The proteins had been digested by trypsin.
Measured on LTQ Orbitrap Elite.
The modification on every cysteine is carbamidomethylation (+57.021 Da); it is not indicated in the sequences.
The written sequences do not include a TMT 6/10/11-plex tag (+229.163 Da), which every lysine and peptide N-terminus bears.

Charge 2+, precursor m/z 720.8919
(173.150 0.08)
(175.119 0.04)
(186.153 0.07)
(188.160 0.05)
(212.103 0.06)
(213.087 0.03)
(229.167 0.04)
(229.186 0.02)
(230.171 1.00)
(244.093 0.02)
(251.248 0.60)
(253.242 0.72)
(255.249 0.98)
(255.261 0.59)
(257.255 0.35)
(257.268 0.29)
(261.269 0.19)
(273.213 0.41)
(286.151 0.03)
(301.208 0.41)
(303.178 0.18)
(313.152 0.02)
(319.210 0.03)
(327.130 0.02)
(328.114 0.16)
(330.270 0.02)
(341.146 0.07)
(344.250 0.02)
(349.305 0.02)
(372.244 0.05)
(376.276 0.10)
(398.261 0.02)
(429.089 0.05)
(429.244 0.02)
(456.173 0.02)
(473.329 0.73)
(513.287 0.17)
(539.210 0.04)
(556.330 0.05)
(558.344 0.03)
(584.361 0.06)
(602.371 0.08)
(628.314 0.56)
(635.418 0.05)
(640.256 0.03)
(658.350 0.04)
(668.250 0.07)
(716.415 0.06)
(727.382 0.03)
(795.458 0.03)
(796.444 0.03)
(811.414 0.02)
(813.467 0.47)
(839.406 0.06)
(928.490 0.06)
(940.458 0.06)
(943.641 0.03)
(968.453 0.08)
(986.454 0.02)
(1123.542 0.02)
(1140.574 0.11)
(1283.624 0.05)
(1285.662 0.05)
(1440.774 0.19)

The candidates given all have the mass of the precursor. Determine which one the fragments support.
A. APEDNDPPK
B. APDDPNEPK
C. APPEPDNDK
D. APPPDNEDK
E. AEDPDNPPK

It's B: APDDPNEPK.

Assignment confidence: 0.99
Peak identities: {"whole tag": 230.171, "a1": 273.213, "b1": 301.208, "DPN internal": 327.130, "PDD internal": 328.114, "PNE internal": 341.146, "y1": 376.276, "b2": 398.261, "DPNE internal": 456.173, "y2": 473.329, "b3": 513.287, "PDDPN internal": 539.210, "y3-H2O": 584.361, "y3": 602.371, "b4": 628.314, "PDDPNE internal": 668.250, "y4": 716.415, "y5-H2O": 795.458, "y5-NH3": 796.444, "a6": 811.414, "y5": 813.467, "b6": 839.406, "y6": 928.490, "a7": 940.458, "b7": 968.453, "y8-NH3": 1123.542, "y8": 1140.574, "precursor": 1440.774}